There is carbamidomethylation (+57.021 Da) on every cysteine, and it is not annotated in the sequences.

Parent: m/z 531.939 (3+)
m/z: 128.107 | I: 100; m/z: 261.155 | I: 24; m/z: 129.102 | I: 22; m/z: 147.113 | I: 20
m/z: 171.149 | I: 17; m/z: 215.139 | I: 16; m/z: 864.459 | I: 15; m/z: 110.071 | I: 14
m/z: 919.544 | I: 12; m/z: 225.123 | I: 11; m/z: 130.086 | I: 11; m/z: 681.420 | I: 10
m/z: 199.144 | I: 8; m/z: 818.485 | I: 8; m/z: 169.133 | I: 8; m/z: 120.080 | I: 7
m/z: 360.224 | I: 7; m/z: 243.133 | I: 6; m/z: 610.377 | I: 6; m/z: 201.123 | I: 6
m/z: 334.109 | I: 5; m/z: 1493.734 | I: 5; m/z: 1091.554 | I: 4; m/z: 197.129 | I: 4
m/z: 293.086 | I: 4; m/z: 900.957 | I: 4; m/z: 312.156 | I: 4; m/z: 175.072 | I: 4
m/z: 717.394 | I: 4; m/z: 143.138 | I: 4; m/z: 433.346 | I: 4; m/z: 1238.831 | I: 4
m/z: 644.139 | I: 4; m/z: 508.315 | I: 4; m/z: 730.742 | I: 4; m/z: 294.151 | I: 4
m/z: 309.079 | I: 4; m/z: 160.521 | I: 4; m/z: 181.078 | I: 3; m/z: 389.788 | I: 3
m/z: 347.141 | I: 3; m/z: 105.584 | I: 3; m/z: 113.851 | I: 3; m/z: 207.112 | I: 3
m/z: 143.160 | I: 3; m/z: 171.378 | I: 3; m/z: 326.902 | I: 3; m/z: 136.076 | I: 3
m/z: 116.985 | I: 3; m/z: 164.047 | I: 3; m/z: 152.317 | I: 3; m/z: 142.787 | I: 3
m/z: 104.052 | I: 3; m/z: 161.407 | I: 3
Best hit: [+42.0106]-LSSMDVTHAHLVNK
Certainty: 0.90
Modified residues: acetylation on the N-terminus | Protein's organism: Homo sapiens | Order taken from the database: L1-S2, S3-A9, H10-L11
What each peak is: 128.107 [a1] | 261.155 [y2] | 129.102 [y1-H2O] | 147.113 [y1] | 215.139 [a2] | 110.071 [imm H] | 225.123 [b2-H2O] | 130.086 [y1-NH3] | 360.224 [y3] | 243.133 [b2] | 610.377 [y5] | 201.123 [internal VT] | 334.109 [internal SMD] | 312.156 [b3-H2O] | 175.072 [internal SS] | 104.052 [imm M]

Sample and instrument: Organism of origin: Homo sapiens. Proteolysis was carried out with trypsin. Peptide fragmentation: HCD.